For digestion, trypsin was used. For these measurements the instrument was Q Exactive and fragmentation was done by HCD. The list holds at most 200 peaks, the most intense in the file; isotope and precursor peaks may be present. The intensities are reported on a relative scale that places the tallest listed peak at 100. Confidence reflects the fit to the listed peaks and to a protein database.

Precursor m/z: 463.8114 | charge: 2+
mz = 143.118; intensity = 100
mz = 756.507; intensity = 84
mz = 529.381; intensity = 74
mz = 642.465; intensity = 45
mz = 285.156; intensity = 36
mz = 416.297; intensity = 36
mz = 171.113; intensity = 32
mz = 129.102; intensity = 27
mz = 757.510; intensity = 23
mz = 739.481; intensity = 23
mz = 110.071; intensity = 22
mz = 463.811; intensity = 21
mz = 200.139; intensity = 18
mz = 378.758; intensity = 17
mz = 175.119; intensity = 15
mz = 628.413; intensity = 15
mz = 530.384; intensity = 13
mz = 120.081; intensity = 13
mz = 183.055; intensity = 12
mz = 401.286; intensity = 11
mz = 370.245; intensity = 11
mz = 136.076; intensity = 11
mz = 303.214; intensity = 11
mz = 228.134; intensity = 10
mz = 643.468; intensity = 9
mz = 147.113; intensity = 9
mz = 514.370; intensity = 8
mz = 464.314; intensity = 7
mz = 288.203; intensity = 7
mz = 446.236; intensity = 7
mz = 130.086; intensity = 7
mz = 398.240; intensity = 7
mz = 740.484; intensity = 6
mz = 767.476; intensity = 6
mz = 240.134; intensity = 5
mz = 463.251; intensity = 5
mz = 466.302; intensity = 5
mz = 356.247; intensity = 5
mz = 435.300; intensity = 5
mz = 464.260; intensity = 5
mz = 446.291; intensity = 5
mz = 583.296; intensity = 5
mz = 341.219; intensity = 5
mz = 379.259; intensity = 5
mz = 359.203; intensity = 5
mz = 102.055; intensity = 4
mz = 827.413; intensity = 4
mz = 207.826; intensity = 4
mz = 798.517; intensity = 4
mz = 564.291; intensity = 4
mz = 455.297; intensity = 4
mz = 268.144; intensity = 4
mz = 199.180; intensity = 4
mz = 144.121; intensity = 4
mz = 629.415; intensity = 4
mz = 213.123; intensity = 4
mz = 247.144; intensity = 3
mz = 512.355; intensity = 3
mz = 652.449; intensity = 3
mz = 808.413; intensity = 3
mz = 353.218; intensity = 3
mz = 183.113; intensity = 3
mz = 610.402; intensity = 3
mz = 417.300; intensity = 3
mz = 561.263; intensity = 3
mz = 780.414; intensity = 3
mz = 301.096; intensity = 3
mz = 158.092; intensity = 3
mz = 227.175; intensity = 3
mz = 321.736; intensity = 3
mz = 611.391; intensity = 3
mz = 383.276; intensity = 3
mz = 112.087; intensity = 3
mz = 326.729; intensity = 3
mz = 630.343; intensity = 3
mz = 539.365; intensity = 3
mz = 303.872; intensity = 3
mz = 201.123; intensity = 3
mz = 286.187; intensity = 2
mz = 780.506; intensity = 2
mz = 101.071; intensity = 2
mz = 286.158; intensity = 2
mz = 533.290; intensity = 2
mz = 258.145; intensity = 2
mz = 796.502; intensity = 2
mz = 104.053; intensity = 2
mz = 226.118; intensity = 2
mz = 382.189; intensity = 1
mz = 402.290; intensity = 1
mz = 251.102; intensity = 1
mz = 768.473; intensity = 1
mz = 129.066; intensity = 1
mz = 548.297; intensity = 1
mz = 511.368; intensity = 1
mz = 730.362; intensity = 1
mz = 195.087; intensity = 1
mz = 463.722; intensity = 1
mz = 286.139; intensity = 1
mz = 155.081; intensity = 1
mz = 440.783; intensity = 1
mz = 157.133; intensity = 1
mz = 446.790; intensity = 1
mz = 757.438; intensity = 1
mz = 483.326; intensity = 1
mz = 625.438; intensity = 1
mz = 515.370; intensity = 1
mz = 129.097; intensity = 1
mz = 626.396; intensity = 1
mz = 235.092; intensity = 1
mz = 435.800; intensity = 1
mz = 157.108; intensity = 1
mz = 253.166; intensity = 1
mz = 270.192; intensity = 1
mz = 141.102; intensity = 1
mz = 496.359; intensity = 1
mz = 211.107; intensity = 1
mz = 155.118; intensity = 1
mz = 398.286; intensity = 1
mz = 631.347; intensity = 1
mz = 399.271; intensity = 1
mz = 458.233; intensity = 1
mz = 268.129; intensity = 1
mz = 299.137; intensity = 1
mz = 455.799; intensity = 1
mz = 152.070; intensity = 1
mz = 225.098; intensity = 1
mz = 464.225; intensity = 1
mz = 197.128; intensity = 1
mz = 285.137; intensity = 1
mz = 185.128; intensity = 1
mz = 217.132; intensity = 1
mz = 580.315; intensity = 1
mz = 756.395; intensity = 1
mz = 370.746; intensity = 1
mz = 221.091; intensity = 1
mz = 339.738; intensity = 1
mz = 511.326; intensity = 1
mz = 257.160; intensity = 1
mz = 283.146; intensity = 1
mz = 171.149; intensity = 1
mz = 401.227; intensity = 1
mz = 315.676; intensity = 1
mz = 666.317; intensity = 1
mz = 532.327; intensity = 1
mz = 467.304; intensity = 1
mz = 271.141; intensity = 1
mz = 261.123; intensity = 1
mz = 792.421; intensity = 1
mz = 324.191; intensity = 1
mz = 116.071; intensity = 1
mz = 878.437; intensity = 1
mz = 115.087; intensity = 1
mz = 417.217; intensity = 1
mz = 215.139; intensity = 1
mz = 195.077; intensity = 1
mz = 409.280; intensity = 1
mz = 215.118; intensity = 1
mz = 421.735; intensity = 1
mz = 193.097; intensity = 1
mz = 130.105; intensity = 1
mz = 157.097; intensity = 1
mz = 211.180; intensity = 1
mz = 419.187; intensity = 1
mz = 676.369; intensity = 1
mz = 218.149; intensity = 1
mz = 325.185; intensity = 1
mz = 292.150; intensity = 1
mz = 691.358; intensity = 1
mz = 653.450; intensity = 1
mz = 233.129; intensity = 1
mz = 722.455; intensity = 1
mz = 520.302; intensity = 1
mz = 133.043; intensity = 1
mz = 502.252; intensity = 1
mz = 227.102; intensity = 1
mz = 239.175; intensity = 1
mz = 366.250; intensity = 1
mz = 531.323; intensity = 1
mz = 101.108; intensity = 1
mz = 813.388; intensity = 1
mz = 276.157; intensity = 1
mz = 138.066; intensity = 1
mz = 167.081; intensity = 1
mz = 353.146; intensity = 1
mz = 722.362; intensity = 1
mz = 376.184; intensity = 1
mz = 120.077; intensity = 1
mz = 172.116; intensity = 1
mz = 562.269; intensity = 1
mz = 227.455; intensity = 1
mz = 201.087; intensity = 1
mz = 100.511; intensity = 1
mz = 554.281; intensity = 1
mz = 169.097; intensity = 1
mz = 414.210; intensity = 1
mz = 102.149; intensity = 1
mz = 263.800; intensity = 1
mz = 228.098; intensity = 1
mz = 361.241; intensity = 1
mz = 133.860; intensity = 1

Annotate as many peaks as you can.
147.113 → y1 +K
303.214 → y2 +R
416.297 → y3 +I
529.381 → y4 +L
642.465 → y5 +L
321.736 → y5++
756.507 → y6 +N
378.758 → y6++
435.300 → y7++ +L
171.113 → b2 +GL
285.156 → b3 +N
398.240 → b4 +L
511.326 → b5 +L
780.506 → b7 +IR
129.102 → y1-H2O
130.086 → y1-NH3
286.187 → y2-NH3
398.286 → y3-H2O
399.271 → y3-NH3
511.368 → y4-H2O
512.355 → y4-NH3
625.438 → y5-NH3
739.481 → y6-NH3
370.245 → y6-NH3++
268.129 → b3-NH3
143.118 → a2
257.160 → a3
483.326 → a5
455.297 → precursor-NH3++
463.811 → precursor++
199.180 → LL-CO internal
200.139 → LN-CO internal
227.175 → LL internal
228.134 → LN internal
270.192 → IR internal
341.219 → LNL internal
383.276 → LIR internal
496.359 → LLIR internal
101.108 → imm(K)
112.087 → imm(R-NH3)
130.105 → y1-H2O M+1
144.121 → a2 M+1
172.116 → b2 M+1
286.158 → b3 M+1
370.746 → y6-NH3++ M+1
379.259 → y6++ M+1
417.300 → y3 M+1
435.800 → y7++ M+1
455.799 → precursor-NH3++ M+1
464.314 → precursor++ M+1
530.384 → y4 M+1
643.468 → y5 M+1
740.484 → y6-NH3 M+1
757.510 → y6 M+1

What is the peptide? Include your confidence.
- GLNLLIRK, 99%

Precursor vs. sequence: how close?
The calculated m/z is 463.8109, so the error is +1.0 ppm.

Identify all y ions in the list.
y1, y2, y3, y4, y5, y6 and y7.